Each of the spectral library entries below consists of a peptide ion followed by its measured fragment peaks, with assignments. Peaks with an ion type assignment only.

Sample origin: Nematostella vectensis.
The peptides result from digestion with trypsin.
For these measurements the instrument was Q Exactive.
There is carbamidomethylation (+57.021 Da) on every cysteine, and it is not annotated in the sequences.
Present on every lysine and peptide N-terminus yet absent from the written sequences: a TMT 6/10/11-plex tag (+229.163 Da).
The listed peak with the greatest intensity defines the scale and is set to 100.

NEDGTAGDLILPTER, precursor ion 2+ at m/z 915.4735
230.17;100 [cleaved tag]
175.12;58 [y1]
588.28;58 [b3]
841.51;47 [y7]
989.43;41 [b8]
502.26;36 [y4]
1242.66;25 [y12]
485.23;24 [y4-NH3]
344.21;24 [b1]
1215.60;19 [b10]
1102.52;18 [b9]
445.26;13 [a2]
473.26;12 [b2]
615.34;11 [y5]
746.35;10 [b5]
1328.67;9 [b11]
112.09;7 [immonium R-NH3]
316.22;7 [a1]
817.38;6 [b6]
1084.59;6 [y10]
158.09;6 [y1-NH3]
645.30;5 [b4]
304.16;5 [y2]
1357.69;5 [y13]
598.32;4 [y5-NH3]
1310.67;4 [b11-H2O]
1340.67;4 [y13-NH3]
1013.56;4 [y9]
728.34;4 [b5-H2O]
244.09;4 [int(AGD)]
Confidence: 99%

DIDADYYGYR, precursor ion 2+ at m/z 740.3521
136.08;100 [immonium Y]
759.37;78 [b5]
721.33;76 [y5]
230.17;62 [cleaved tag]
175.12;56 [y1]
345.20;40 [b1]
907.39;40 [y7]
573.31;37 [b3]
922.43;28 [b6]
1135.50;25 [y9]
158.09;24 [y1-NH3]
321.15;14 [y2-NH3]
378.18;12 [y3-NH3]
1142.51;11 [b8]
193.10;11 [int(YG-CO)]
1022.42;11 [y8]
221.09;9 [int(YG)]
112.09;8 [immonium R-NH3]
1085.49;8 [b7]
541.24;7 [y4-NH3]
430.28;7 [a2]
458.28;7 [b2]
731.35;6 [prec-H2O^2]
395.20;6 [y3]
894.44;5 [a6]
644.34;5 [b4]
558.26;4 [y4]
384.15;4 [int(YYG)]
1057.50;4 [a7]
704.30;4 [y5-NH3]
157.11;3 [y1-H2O]
836.35;3 [y6]
302.10;3 [int(DAD)]
Confidence: 99%